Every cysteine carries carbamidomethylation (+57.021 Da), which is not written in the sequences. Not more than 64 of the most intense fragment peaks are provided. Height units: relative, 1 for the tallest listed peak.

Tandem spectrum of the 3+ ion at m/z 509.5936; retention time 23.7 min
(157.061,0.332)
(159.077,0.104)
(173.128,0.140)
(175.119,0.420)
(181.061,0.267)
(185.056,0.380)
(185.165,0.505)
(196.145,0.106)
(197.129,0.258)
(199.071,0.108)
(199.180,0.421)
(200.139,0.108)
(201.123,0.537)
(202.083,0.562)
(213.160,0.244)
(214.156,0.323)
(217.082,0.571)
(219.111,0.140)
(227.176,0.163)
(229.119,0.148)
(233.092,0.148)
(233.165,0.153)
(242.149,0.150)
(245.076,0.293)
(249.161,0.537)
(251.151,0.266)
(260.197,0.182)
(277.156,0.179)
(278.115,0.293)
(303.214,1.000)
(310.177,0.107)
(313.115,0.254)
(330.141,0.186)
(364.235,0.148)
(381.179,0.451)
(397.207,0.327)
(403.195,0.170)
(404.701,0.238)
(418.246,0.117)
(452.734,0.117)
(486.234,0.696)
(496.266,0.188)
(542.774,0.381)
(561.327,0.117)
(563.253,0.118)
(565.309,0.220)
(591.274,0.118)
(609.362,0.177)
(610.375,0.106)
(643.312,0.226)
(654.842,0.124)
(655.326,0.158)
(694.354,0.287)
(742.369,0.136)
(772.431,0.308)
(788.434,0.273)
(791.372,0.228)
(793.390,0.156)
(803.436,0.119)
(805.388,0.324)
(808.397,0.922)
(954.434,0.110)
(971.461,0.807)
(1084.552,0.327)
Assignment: SNQIIYNEFDKR
Match confidence: confident
Modifications: none; Chemical formula: C67H103N19O22; Calculated monoisotopic mass: 1525.7525 Da; Mass error: +4.2 ppm; Share of listed intensity explained: 52%; Cleavages seen: 10 of 11; Measured neutral mass: 1525.759 Da; Stretches of unproven order: S1-N2
Ions assigned:
m/z 175.119: y_1
m/z 303.214: y_2
m/z 418.246: y_3
m/z 565.309: y_4
m/z 694.354: y_5
m/z 808.397: y_6
m/z 404.701: y_6++
m/z 971.461: y_7
m/z 486.234: y_7++
m/z 1084.552: y_8
m/z 542.774: y_8++
m/z 202.083: b_2
m/z 330.141: b_3
m/z 791.372: y_6-NH3
m/z 954.434: y_7-NH3
m/z 185.056: b_2-NH3
m/z 313.115: b_3-NH3
m/z 199.180: internal-II-CO
m/z 214.156: internal-QI-CO
m/z 227.176: internal-II
m/z 242.149: internal-QI
m/z 249.161: internal-IY-CO
m/z 277.156: internal-IY
m/z 278.115: internal-YN

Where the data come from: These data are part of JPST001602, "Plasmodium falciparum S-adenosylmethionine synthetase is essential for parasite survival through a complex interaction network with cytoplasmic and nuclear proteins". Recorded for this sample: organism: Plasmodium falciparum; strain: NF54; extract: streptavidin pull-down of biotinylated proteins; method: nanoLC-MS/MS Orbitrap Exploris 480 DDA positive mode. The peptides come from proteins digested with trypsin. Peptides were fragmented with HCD.